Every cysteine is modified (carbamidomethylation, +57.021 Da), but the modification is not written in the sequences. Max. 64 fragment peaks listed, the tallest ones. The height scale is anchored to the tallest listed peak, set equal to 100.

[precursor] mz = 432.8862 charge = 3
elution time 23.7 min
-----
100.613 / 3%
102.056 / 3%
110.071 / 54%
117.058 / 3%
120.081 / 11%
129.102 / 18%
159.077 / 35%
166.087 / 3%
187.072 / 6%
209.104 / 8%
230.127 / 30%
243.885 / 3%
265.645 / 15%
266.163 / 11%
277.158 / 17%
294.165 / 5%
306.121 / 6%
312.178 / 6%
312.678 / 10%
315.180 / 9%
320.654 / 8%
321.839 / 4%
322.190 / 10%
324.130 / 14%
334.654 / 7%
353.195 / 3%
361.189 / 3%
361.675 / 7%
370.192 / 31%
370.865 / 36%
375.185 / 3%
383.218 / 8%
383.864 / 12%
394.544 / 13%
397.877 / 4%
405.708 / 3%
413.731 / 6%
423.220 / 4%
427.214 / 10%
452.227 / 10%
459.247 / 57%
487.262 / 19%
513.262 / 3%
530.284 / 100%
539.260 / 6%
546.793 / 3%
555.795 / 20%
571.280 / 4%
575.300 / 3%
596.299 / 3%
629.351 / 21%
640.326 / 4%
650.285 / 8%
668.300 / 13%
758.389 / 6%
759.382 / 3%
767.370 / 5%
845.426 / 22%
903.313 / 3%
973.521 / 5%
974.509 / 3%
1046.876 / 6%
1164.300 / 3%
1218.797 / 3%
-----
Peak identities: 166.09 is y1 +F | 322.19 is y2 +R | 459.25 is y3 +H | 230.13 is y3^2 | 530.28 is y4 +A | 265.65 is y4^2 | 629.35 is y5 +V | 315.18 is y5^2 | 758.39 is y6 +E | 845.43 is y7 +S | 423.22 is y7^2 | 973.52 is y8 +K | 487.26 is y8^2 | 555.80 is y9^2 +H | 370.87 is y9^3 | 394.54 is y10^3 +A | 187.07 is b2 +DA | 324.13 is b3 +H | 452.23 is b4 +K | 539.26 is b5 +S | 668.30 is b6 +E | 334.65 is b6^2 | 767.37 is b7 +V | 513.26 is y4-NH3 | 546.79 is y9-H2O^2 | 306.12 is b3-H2O | 650.29 is b6-H2O | 375.19 is b7-H2O^2 | 159.08 is a2 | 427.21 is p-NH3^3 | 209.10 is internal AH | 266.16 is internal HK | 294.17 is internal HR | 353.20 is internal HKS | 102.06 is imm. E | 110.07 is imm. H | 120.08 is imm. F
ID: DAHKSEVAHRF
Est. probability: 0.99
Could also be: n/a
Modified residues: none
Molecular formula: C56H85N19O17
Error: -0.2 ppm
Cleavages seen: 10 of 10
Source protein: Albumin (ALB, P02768)
Organism: Homo sapiens

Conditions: The sample was prepared from Homo sapiens. For these spectra the fragmentation method was HCD.